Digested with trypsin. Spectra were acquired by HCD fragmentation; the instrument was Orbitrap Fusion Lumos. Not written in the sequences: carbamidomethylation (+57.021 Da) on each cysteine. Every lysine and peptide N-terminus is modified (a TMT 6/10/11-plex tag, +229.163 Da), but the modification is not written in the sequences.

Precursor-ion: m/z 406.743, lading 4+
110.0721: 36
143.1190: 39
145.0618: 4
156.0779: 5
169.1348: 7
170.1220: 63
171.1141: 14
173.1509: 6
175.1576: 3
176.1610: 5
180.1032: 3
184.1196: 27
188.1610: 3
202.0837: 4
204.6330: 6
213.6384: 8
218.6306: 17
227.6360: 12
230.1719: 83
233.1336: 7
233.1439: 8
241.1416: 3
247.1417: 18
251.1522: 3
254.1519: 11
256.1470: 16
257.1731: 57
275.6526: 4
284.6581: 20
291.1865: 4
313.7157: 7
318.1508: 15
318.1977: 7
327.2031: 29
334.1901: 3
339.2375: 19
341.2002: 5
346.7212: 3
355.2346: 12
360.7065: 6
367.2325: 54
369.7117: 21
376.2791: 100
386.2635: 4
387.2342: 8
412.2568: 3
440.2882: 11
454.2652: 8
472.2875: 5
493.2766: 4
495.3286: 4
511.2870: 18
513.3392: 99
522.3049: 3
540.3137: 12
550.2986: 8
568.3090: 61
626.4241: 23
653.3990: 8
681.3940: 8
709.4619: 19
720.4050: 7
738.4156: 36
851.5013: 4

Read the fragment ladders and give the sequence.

A precursor at m/z 406.743 with charge 4+ means a neutral mass of 1622.943 Da.

y series | from C-terminus | start H2O + H+ (19.018):
y1 376.2791: +357.2613 = K(+229.16)
y2 513.3392: +137.0601 = H
y3 626.4241: +113.0849 = L/I
Whole peptide (MH+) minus the last y ion: 997.53 = residues left unassigned

b series from the N-terminal end, starting value H+ (1.007):
b1 367.2325: +366.2252 = H with the terminal +229.16
b2 454.2652: +87.0327 = S
b3 511.2870: +57.0218 = G
b4 568.3090: +57.0220 = G
b5 681.3940: +113.0850 = L/I
b6 738.4156: +57.0216 = G
b7 851.5013: +113.0857 = L/I

b 851.5013 plus y 626.4241 differs from the neutral mass plus two protons by 147.03 = M(+15.99)

We match the spectrum to HSGGIGIM[Oxidation]IHK, calculated mass 1622.933 Da. These steps cannot tell L from I.

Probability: 0.99
Matched peaks: 110.0721 (imm H) | 143.1190 (GI-CO internal) | 145.0618 (SG internal) | 171.1141 (GI internal) | 184.1196 (b1(2+)) | 202.0837 (SGG internal) | 218.6306 (b2-H2O(2+)) | 227.6360 (b2(2+)) | 230.1719 (intact tag) | 247.1417 (b3-H2O(2+)) | 251.1522 (IH internal) | 256.1470 (b3(2+)) | 257.1731 (y2(2+)) | 275.6526 (b4-H2O(2+)) | 284.6581 (b4(2+)) | 313.7157 (y3(2+)) | 318.1508 (GIM[Oxidation] internal) | 339.2375 (a1) | 341.2002 (b5(2+)) | 355.2346 (y4-CH4SO(2+)) | 360.7065 (b6-H2O(2+)) | 367.2325 (b1) | 369.7117 (b6(2+)) | 376.2791 (y1) | 387.2342 (y4(2+)) | 440.2882 (y6-CH4SO(2+)) | 454.2652 (b2) | 472.2875 (y6(2+)) | 493.2766 (b3-H2O) | 495.3286 (y2-H2O) | 511.2870 (b3) | 513.3392 (y2) | 540.3137 (a4) | 550.2986 (b4-H2O) | 568.3090 (b4) | 626.4241 (y3) | 653.3990 (a5) | 681.3940 (b5) | 709.4619 (y4-CH4SO) | 720.4050 (b6-H2O) | 738.4156 (b6) | 851.5013 (b7)